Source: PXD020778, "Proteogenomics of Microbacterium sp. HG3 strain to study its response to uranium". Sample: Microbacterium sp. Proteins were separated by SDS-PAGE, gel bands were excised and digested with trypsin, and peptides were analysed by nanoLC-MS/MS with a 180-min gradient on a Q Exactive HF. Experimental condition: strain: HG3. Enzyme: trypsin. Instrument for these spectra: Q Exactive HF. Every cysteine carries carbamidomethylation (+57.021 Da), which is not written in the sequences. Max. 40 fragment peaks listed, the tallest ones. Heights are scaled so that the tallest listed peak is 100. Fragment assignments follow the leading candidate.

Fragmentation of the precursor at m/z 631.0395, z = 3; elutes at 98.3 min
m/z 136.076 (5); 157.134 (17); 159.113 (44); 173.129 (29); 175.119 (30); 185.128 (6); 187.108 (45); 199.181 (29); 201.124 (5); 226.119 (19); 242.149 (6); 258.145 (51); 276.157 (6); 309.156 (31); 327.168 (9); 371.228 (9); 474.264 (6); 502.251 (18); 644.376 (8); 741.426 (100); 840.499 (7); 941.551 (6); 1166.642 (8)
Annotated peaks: 157.134 [internal AI-CO] | 159.113 [a2] | 173.129 [internal TV-CO] | 175.119 [y1] | 185.128 [internal AI] | 187.108 [b2] | 201.124 [internal TV] | 226.119 [internal PQ] | 242.149 [internal LAG] | 258.145 [b3] | 309.156 [internal PQT-H2O] | 327.168 [internal PQT] | 371.228 [b4] | 474.264 [y4] | 644.376 [y6] | 741.426 [y7] | 840.499 [y8] | 941.551 [y9] | 1166.642 [y11]
Matches:
  SVAILAGLPQTVPGLAVER: 99%
Formula: C85H147N23O25 | Error: +1.5 ppm | Cleavages seen: 10 of 18 | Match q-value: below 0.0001 | Measured neutral mass: 1890.097 Da